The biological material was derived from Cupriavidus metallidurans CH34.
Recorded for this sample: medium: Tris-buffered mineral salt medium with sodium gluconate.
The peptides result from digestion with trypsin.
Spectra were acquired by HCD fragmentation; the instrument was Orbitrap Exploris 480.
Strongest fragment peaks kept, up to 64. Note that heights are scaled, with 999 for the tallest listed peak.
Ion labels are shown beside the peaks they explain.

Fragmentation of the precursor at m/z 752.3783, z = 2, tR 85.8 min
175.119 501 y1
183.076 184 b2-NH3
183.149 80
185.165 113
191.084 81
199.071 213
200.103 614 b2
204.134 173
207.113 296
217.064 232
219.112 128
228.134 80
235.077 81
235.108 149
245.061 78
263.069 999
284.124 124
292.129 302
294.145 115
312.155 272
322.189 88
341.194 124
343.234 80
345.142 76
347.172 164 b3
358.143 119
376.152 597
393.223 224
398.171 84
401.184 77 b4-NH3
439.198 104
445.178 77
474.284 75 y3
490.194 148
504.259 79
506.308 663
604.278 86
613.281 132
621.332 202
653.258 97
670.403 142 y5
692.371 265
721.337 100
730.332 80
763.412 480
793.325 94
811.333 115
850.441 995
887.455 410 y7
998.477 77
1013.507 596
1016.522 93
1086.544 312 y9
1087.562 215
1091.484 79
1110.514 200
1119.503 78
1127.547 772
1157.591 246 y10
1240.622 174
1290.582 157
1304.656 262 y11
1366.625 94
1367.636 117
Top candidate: AQFAAQGC[Carbamidomethyl]PVWLR
Est. probability: 0.99
PTMs: carbamidomethylation on C8
Elemental formula: C68H102N20O17S
Theoretical neutral mass: 1502.7453 Da
Intensity explained: 21%
Backbone bonds with an ion: 7 of 12
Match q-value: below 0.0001
From protein: BPL/LPL catalytic domain-containing protein (Rmet_5934, Q1LAN3)
Organism: Cupriavidus metallidurans
Order not shown by the fragments: A1-Q2, A5-Q6, G7-C8, P9-V10, W11-L12
Likely co-fragmented peptide: M[Oxidation]DLNYSAADIAFR (2+), giving b2 263.069, y2 322.189, b3 376.152, y3 393.223, b4 490.194, y4 506.308, y5 621.332, b5 653.258, y6 692.371, y7 763.412, b7 811.333, y8 850.441, y9 1013.507, y10 1127.547